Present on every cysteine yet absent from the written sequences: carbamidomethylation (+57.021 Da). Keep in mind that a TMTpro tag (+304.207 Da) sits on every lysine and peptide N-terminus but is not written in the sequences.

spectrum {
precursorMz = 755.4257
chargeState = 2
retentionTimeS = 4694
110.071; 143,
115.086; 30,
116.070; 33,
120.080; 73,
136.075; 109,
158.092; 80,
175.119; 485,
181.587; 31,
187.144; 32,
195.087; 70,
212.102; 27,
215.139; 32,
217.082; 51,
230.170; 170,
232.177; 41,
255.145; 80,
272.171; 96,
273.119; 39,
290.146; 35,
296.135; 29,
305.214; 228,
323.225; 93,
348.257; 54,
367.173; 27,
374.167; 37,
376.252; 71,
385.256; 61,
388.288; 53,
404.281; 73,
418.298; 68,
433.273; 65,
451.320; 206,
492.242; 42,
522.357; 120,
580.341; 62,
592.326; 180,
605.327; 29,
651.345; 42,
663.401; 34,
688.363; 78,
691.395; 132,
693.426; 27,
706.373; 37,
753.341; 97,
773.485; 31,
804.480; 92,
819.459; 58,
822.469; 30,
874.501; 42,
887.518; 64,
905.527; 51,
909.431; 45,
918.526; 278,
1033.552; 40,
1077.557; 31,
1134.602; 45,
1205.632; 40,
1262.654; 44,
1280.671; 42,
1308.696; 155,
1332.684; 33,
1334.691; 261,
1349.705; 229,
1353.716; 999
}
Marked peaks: y1 +R 175.119 | y2 +D 290.146 | y4 +TT 492.242 | y5 +I 605.327 | y6 +T 706.373 | y7 +L 819.459 | y8 +V 918.526 | y9 +D 1033.552 | y10 +T 1134.602 | b1 +A 376.252 | b3 +TD 592.326 | b4 +V 691.395 | b5 +L 804.480 | b6 +T 905.527 | y1-17 158.092 | y2-17 273.119 | y3-17 374.167 | y6-18 688.363 | b6-18 887.518 | a1 348.257 | a4 663.401 | tag ion 305.214
Peptide call: ATDVLTITTDR - confident
Mods: only the fixed ones | Chemical formula: C58[13C]7H113N15[15N]2O23 | Calculated monoisotopic mass: 1508.8371 Da | Precursor mass error: -0.2 ppm | Explained intensity: 35% | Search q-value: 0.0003 | Measured neutral mass: 1508.837 Da | Residues the ladder does not order: none
Further peaks fit a co-eluting peptide: QFLESSELPR (2+), giving y2 272.171 | y3 385.256 | b2 580.341 | b3 693.426 | b4 822.469 | y9 1077.557

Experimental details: The sample comes from Mus musculus. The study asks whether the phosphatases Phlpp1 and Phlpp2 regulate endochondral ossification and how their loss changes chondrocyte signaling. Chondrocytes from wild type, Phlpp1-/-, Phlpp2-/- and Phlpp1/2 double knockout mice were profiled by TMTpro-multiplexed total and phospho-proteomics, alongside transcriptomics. Protein digestion was performed with trypsin. These spectra were measured on Orbitrap Fusion Lumos.